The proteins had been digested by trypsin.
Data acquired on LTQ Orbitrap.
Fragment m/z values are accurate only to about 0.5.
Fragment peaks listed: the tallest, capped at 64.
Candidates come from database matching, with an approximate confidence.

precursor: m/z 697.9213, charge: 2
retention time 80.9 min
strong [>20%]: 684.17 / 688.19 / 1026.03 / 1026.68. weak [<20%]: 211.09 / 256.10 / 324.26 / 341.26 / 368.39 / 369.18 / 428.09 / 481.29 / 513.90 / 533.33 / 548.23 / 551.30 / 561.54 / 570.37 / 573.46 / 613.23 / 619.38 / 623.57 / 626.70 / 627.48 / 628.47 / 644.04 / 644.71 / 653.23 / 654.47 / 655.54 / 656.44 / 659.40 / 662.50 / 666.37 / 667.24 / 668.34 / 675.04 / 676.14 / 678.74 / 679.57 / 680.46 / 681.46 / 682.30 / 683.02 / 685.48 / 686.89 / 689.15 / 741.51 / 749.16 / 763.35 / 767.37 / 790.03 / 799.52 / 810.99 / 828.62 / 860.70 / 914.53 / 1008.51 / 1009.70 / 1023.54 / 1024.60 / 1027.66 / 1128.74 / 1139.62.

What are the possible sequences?
#1 AAILPTSIFLTNK[+6.0201] - 99%

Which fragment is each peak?
256.10 (b(3)+), 341.26 (a(4)+), 368.39 (y(3)+), 369.18 (b(4)+), 481.29 (y(4)+), 513.90 (y(9)++), 570.37 (y(10)++), 628.47 (y(5)+), 654.47 (b(7)+), 655.54 (b(7)+ M+1), 662.50 (y(12)++), 741.51 (y(6)+), 767.37 (b(8)+), 828.62 (y(7)+), 914.53 (b(9)+), 1026.68 (y(9)+), 1128.74 (b(11)+), 1139.62 (y(10)+)

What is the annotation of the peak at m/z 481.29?
m/z 481.29 is due to y(4)+, that is, the last 4 residues (LTNK), charge 1+.

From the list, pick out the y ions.
y3, y4, y5, y6, y7, y9, y10 and y12.

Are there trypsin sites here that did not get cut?
No site was missed.

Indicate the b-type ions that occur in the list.
b3, b4, b7, b8, b9 and b11.